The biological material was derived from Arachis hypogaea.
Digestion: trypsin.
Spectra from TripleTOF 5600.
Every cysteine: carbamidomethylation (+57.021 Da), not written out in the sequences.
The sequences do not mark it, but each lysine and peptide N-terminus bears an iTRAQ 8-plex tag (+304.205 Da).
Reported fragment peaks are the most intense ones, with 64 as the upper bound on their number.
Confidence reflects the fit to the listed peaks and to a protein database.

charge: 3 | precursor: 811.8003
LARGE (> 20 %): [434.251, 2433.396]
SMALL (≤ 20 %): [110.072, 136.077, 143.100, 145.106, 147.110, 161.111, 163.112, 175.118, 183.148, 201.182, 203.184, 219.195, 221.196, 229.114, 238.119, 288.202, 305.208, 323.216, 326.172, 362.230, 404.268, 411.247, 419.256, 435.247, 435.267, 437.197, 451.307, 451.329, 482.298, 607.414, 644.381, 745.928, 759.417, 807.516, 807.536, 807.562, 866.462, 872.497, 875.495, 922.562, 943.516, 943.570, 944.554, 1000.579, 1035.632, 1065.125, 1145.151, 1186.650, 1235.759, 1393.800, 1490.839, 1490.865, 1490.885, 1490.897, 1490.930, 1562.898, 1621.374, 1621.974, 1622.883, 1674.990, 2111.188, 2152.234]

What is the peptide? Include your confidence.
EPLDIAPGTTVIDSLKR
Match confidence: 99%

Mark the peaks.
175.118 y1
607.414 y2
807.536 y4
404.268 y4++
922.562 y5
1035.632 y6
1235.759 y8
1393.800 y10
1490.885 y11
745.928 y11++
1674.990 y13
1000.579 y16++
434.251 b1
644.381 b3
759.417 b4
872.497 b5
943.516 b6
2433.396 precursor
305.208 whole tag

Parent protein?
phosphoribosylformylglycinamidine synthase (Ahy_A08g040231, A0A445BYL8), residues 772 to 788; number of other genes with the same peptide: 1.

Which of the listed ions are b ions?
b1, b3, b4, b5 and b6.

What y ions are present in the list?
y1, y2, y4, y5, y6, y8, y10, y11, y13 and y16.

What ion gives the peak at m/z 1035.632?
m/z 1035.632 is assigned as y6, that is, the last 6 residues (IDSLKR), charge 1+.